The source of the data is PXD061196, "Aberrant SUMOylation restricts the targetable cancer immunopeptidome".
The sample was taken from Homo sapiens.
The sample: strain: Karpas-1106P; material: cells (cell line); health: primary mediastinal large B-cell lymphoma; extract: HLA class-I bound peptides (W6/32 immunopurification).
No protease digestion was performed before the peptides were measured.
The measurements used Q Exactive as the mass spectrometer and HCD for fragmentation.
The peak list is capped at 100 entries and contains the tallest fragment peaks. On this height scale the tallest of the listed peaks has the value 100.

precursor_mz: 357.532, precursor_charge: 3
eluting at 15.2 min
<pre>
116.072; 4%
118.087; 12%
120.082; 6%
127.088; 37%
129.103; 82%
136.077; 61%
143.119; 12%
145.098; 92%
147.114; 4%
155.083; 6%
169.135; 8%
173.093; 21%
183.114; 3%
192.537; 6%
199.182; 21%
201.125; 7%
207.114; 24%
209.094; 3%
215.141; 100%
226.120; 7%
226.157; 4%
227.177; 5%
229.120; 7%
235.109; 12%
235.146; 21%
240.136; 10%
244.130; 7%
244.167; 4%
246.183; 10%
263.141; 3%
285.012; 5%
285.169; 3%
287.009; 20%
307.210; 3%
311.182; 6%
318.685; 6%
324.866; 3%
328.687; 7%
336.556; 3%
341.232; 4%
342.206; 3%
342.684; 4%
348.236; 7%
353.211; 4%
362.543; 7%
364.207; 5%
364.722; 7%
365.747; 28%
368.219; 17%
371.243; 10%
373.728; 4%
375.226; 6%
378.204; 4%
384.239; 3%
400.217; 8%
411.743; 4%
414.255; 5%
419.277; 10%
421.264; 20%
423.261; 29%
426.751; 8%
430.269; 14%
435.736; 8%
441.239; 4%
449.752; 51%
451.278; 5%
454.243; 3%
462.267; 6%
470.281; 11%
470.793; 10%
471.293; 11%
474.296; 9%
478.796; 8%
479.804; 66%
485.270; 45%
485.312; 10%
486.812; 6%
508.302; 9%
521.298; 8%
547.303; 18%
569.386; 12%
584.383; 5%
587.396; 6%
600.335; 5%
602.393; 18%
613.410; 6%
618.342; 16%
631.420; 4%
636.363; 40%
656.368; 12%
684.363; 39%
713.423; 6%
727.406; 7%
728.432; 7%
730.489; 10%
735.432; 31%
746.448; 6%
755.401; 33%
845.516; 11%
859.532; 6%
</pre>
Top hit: TAYVQRHPV - secure
Modified residues: none
Calculated monoisotopic mass: 1069.5669 Da
Bonds covered: 7 of 8
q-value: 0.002
Protein match: DNA replication licensing factor MCM2 (MCM2, P49736)
Residues: 557-565
Measured neutral mass: 1069.574 Da
Order not fixed by the main ion series: R6-H7
Labelled peaks: 118.087 = y1, 215.141 = y2, 508.302 = y4, 636.363 = y5, 318.685 = y5 2+, 735.432 = y6, 368.219 = y6 2+, 449.752 = y7 2+, 485.270 = y8 2+, 173.093 = b2, 441.239 = y7-NH3 2+, 155.083 = b2-H2O, 145.098 = a2, 384.239 = internal VQR, 521.298 = internal VQRH, 547.303 = internal YVQR, 136.077 = imm Y